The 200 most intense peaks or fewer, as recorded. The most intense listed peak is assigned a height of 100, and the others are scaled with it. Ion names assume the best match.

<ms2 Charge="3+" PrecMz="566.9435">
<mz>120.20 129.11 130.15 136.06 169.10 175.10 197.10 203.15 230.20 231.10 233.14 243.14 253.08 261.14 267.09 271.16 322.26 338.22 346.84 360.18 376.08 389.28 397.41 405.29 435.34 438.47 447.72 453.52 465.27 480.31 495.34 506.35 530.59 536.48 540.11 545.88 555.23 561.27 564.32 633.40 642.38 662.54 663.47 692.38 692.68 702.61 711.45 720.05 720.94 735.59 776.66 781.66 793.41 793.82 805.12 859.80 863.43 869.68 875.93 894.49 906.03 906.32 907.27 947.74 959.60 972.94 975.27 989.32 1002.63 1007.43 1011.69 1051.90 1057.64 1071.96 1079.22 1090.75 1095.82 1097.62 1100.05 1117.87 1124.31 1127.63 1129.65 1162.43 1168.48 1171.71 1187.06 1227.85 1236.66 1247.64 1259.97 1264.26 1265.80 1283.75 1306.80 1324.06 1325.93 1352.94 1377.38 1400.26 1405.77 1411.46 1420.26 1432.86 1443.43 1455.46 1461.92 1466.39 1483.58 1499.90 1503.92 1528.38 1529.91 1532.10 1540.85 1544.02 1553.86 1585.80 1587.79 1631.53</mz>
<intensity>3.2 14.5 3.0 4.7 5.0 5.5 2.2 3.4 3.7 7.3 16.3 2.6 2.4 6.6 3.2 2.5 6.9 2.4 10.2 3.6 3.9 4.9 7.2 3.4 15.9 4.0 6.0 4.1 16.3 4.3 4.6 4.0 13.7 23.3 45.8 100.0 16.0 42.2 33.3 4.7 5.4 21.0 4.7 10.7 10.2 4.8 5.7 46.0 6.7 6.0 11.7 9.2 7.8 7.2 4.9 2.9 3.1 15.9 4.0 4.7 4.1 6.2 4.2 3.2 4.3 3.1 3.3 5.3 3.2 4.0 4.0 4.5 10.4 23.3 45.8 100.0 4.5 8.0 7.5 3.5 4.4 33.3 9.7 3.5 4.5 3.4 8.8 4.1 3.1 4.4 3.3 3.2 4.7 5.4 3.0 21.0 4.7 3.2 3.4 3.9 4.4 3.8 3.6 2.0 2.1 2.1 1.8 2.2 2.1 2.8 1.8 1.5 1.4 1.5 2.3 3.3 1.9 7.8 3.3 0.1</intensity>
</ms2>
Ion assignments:
imm. Y: 136.06
y1: 175.10
a2: 233.14
b2-H2O: 243.14
b2: 261.14
y2: 322.26
y5²⁺: 346.84
b3: 376.08
y6²⁺: 397.41
y3: 435.34
precursor-H2O³⁺: 561.27
y4: 564.32
b5: 642.38
y10²⁺: 662.54
y5: 692.38
y11²⁺: 720.05
y12²⁺: 776.66
y6: 793.41
y7: 894.49
b7: 906.32
b7+i: 907.27
b8: 1007.43
y8: 1057.64
Proposed peptide: M[Oxidation]LDHEYTTKEIFR 0.99
Modified residues: oxidation on M1; Elemental formula: C75H115N19O24S; Mass error: +0.2 ppm; Share of listed intensity explained: 26%; Bond coverage: 11 of 12; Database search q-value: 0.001; Species: Homo sapiens; Precursor neutral mass: 1697.809 Da; Residues whose order the peaks leave open: H4-E5

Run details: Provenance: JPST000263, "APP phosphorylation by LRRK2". The sample is from Homo sapiens. Recorded for this sample: material: recombinant APP751 protein, in vitro kinase reaction; treatment: LRRK2 wild-type full-length kinase assay; extract: in-gel digest (SDS-PAGE). Digestion was done with trypsin. Instrument used: Orbitrap Fusion. Low-resolution MS/MS; allow 0.5 m/z on fragment masses.